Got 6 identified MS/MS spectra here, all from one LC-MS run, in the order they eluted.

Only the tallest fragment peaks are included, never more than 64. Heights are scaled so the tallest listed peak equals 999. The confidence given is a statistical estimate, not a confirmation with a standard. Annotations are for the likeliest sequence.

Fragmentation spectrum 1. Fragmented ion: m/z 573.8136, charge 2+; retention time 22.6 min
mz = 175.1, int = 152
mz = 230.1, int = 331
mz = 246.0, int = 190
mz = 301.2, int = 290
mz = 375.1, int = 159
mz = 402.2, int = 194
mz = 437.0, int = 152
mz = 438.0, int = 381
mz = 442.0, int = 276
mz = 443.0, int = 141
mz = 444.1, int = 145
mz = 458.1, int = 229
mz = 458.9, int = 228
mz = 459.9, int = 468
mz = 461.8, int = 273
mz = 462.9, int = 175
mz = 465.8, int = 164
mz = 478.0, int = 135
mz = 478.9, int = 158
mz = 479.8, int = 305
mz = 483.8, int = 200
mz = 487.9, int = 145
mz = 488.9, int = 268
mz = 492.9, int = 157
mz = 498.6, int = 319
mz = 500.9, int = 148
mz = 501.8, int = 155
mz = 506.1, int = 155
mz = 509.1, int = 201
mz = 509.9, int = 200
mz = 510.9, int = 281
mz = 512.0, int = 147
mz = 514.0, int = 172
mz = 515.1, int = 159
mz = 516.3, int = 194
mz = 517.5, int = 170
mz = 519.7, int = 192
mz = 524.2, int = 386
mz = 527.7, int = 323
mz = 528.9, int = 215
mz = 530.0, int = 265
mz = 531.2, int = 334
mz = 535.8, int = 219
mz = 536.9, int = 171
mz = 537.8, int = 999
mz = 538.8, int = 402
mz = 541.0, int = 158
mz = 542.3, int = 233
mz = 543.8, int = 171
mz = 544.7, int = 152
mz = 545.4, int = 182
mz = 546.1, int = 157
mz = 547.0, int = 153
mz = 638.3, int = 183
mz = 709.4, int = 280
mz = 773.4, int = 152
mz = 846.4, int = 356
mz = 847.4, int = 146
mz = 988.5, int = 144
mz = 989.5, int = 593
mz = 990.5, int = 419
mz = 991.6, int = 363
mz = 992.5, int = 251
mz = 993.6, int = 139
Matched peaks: 175.1 (y1), 246.0 (y2), 301.2 (b1), 438.0 (b2), 509.1 (b3), 638.3 (y6), 709.4 (y7), 846.4 (y8), 847.4 (y8 13C)
ID: (tmt)-AHAFTGSAR
Match probability: 90%
Next best: none close
Modified residues: a TMT 6/10/11-plex tag on the N-terminus
Organism: Pelagomonas calceolata
Neutral mass: 1145.613 Da

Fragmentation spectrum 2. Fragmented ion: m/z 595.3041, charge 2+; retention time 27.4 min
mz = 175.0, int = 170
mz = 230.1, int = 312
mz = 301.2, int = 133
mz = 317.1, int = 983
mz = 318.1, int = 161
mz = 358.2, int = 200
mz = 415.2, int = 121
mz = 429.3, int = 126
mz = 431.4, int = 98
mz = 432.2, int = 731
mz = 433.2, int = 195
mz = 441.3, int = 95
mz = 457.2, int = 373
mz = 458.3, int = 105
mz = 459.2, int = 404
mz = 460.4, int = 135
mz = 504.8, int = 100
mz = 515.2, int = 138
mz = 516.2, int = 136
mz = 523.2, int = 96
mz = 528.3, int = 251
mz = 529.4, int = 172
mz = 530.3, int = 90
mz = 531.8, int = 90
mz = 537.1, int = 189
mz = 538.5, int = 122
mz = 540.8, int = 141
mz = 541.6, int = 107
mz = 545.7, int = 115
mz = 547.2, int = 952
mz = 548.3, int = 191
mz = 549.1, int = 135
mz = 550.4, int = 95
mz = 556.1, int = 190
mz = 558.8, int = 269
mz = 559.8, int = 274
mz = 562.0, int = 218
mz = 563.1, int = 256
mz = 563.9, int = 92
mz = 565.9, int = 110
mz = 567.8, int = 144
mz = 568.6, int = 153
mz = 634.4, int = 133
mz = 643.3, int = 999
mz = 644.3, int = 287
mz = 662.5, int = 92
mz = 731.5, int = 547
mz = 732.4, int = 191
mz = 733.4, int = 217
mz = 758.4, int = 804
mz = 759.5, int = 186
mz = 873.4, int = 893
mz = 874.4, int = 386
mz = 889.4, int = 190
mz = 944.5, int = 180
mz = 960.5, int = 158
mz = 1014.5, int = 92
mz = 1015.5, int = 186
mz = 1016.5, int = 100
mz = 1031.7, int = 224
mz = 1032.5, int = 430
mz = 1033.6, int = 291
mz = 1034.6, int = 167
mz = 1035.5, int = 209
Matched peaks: 175.0 (y1), 301.2 (b1), 317.1 (y3), 358.2 (b2), 415.2 (y4-NH3), 429.3 (a3), 432.2 (y4), 433.2 (y4 13C), 457.2 (b3), 458.3 (b3 13C), 528.3 (b4), 547.2 (y5), 548.3 (y5 13C), 643.3 (b5), 644.3 (b5 13C), 733.4 (y7), 758.4 (b6), 759.5 (b6 13C), 873.4 (b7), 874.4 (b7 13C), 889.4 (y9), 944.5 (b8), 1015.5 (b9), 1016.5 (b9 13C)
ID: (tmt)-AGVADDDAAR
Match probability: 99%
Next best: none close
Modified residues: a TMT 6/10/11-plex tag on the N-terminus
Organism: Pelagomonas calceolata
Neutral mass: 1188.594 Da

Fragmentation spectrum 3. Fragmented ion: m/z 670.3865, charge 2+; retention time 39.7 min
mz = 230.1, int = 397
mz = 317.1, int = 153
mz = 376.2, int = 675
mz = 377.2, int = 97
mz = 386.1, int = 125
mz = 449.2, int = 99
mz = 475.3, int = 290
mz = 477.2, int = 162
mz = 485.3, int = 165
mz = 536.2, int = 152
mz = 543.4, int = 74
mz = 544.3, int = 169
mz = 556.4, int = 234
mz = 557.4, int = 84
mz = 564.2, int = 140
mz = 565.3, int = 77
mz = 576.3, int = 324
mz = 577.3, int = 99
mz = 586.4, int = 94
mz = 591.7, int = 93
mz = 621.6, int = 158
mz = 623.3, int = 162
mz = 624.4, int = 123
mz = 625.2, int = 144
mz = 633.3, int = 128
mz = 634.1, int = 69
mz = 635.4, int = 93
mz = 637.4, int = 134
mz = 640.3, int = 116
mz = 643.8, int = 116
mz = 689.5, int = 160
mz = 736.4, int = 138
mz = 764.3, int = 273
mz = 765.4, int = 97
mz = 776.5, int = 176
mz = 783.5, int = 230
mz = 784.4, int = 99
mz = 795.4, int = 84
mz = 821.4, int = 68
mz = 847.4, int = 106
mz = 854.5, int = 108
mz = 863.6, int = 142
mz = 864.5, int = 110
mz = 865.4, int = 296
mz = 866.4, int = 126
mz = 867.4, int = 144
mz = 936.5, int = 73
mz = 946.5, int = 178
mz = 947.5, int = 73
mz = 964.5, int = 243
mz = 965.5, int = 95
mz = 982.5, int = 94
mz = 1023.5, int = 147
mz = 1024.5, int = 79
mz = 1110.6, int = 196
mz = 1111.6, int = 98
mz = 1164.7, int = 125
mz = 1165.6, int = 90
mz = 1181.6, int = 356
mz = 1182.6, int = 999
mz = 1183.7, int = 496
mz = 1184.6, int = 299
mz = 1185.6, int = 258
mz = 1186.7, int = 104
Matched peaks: 317.1 (b1), 376.2 (y1), 377.2 (y1 13C), 449.2 (a2), 475.3 (y2), 477.2 (b2), 536.2 (a3), 564.2 (b3), 576.3 (y3), 577.3 (y3 13C), 633.3 (b4-H2O), 634.1 (b4-H2O 13C), 689.5 (y4), 764.3 (b5), 765.4 (b5 13C), 776.5 (y5), 847.4 (b6-H2O), 863.6 (y6), 865.4 (b6), 866.4 (b6 13C), 936.5 (a7), 946.5 (b7-H2O), 964.5 (b7), 965.5 (b7 13C), 1023.5 (y7), 1024.5 (y7 13C)
ID: (tmt)-SC(cam)SSLTVK(tmt)
Match probability: 99%
Next best: none close
Modified residues: a TMT 6/10/11-plex tag on the N-terminus, carbamidomethylation on C2 and a TMT 6/10/11-plex tag on K8
Organism: Pelagomonas calceolata
Neutral mass: 1338.758 Da

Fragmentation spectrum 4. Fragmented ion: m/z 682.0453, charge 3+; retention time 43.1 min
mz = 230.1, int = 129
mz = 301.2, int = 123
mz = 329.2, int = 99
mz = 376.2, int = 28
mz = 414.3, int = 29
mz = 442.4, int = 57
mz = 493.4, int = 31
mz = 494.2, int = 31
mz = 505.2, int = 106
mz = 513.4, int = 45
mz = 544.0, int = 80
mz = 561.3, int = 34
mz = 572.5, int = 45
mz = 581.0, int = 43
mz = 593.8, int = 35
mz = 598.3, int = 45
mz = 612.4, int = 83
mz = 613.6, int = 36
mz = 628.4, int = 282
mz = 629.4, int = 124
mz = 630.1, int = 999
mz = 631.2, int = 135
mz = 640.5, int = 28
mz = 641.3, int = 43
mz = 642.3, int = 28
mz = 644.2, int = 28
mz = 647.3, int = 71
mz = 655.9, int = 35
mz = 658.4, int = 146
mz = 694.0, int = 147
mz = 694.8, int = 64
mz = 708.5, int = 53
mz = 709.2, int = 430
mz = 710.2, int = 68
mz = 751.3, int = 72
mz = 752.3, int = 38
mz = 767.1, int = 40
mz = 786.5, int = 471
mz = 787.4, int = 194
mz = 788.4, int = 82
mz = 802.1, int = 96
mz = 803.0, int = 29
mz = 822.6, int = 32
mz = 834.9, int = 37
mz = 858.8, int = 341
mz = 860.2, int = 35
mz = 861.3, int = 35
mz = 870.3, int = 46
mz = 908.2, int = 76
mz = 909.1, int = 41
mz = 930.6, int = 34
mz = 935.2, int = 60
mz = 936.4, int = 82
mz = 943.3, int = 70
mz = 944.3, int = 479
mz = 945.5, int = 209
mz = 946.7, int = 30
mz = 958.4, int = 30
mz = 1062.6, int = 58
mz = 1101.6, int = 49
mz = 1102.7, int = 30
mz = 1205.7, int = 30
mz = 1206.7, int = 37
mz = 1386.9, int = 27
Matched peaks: 301.2 (a1), 329.2 (b1), 414.3 (a2), 442.4 (b2), 493.4 (b5++), 513.4 (b3), 544.0 (b6++), 561.3 (y5), 628.4 (b4), 629.4 (b4 13C), 630.1 (b8++), 641.3 (y6-NH3), 658.4 (y6), 694.0 (b10++), 709.2 (y12++), 786.5 (y8), 787.4 (y8 13C), 802.1 (y14++), 858.8 (y15++), 958.4 (y10), 1386.9 (b10)
ID: (tmt)-VLADK(tmt)TGDGAPPSAMR
Match probability: 99%
Next best: none close
Modified residues: a TMT 6/10/11-plex tag on the N-terminus and a TMT 6/10/11-plex tag on K5
Organism: Pelagomonas calceolata
Neutral mass: 2043.114 Da

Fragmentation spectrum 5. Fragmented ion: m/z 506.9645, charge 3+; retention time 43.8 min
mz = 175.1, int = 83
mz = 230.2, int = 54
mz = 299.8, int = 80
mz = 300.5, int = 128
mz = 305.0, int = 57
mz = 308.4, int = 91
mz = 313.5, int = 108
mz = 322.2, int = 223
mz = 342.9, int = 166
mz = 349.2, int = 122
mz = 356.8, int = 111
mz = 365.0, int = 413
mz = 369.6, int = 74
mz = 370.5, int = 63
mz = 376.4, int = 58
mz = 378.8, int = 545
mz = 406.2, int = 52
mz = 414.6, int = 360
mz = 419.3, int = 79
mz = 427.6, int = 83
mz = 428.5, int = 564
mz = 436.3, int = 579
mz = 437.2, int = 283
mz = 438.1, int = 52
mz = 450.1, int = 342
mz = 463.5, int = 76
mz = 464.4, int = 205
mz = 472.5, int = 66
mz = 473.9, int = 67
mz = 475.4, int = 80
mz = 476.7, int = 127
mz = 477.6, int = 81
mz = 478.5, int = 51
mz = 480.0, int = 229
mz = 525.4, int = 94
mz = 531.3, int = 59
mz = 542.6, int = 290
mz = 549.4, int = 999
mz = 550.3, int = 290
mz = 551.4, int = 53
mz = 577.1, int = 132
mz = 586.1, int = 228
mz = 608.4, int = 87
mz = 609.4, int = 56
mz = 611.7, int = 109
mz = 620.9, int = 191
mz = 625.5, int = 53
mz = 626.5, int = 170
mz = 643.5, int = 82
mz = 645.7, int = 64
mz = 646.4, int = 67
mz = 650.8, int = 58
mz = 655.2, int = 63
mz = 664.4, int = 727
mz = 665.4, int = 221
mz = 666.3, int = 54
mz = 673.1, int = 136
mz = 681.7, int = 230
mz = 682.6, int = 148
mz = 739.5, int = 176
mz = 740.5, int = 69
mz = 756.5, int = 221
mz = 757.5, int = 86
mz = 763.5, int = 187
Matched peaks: 175.1 (y1), 349.2 (y3), 378.8 (b5++), 428.5 (b6++), 436.3 (y4), 525.4 (b3-NH3), 531.3 (y5-H2O), 542.6 (b8++), 549.4 (y5), 550.3 (y5 13C), 586.1 (b9++), 625.5 (b4-H2O), 626.5 (b4-NH3), 643.5 (b4), 646.4 (y6-H2O), 664.4 (y6), 665.4 (y6 13C), 673.1 (b11++), 739.5 (b5-NH3), 740.5 (b5-NH3 13C), 756.5 (b5), 757.5 (b5 13C), 763.5 (y7)
ID: (tmt)-RGVTLVDISSSR
Match probability: 99%
Next best: none close
Modified residues: a TMT 6/10/11-plex tag on the N-terminus
Organism: Pelagomonas calceolata
Neutral mass: 1517.872 Da

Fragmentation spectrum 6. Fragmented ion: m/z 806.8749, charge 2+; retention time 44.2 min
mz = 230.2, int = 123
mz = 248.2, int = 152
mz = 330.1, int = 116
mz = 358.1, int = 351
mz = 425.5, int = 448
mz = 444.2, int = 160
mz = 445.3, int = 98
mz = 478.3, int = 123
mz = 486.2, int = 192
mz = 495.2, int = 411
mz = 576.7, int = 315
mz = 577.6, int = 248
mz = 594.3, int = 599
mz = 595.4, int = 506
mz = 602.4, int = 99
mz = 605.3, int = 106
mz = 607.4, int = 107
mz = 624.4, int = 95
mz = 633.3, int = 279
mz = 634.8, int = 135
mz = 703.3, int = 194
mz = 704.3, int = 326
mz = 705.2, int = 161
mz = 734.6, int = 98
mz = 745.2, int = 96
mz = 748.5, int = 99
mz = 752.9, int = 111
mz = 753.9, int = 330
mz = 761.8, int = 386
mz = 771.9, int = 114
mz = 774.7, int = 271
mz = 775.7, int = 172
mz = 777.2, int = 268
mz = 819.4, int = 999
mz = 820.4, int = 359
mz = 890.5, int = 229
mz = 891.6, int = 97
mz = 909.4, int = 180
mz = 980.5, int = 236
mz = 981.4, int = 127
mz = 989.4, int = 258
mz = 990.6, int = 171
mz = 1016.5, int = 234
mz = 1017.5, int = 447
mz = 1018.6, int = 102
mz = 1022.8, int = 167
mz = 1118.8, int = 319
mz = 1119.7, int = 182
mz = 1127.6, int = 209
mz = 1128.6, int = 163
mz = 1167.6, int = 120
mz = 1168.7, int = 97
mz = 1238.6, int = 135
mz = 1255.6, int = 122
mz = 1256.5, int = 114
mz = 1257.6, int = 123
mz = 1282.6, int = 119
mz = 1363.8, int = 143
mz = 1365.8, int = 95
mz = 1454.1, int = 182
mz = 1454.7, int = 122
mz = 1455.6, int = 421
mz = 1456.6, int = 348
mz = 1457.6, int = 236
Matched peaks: 330.1 (a1), 358.1 (b1), 478.3 (y3-NH3), 486.2 (b2), 495.2 (y3), 605.3 (a3), 624.4 (y4), 633.3 (b3), 704.3 (b4), 705.2 (b4 13C), 819.4 (b5), 820.4 (b5 13C), 890.5 (b6), 891.6 (b6 13C), 909.4 (y7), 980.5 (y8), 981.4 (y8 13C), 989.4 (b7), 1118.8 (b8), 1119.7 (b8 13C), 1127.6 (y9), 1128.6 (y9 13C), 1238.6 (y10-NH3), 1255.6 (y10), 1256.5 (y10 13C)
ID: (tmt)-QQFADAVEC(cam)C(cam)R
Match probability: 99%
Next best: none close
Modified residues: a TMT 6/10/11-plex tag on the N-terminus, carbamidomethylation on C9 and carbamidomethylation on C10
Organism: Pelagomonas calceolata
Neutral mass: 1611.735 Da

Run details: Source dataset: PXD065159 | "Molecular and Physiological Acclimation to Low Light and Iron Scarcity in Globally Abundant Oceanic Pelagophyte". Organism: Pelagomonas calceolata. Experimental condition: strain: CCMP1756; material: cells; medium: Aquil synthetic seawater; mixed conditions: iron replete, deplete and resupply at high and low light, day and night, plus pooled reference; fraction: 3. The protease here was trypsin. Instrument used: LTQ Orbitrap Velos. Fragmentation used: CID. Fragment m/z values are accurate only to about 0.5.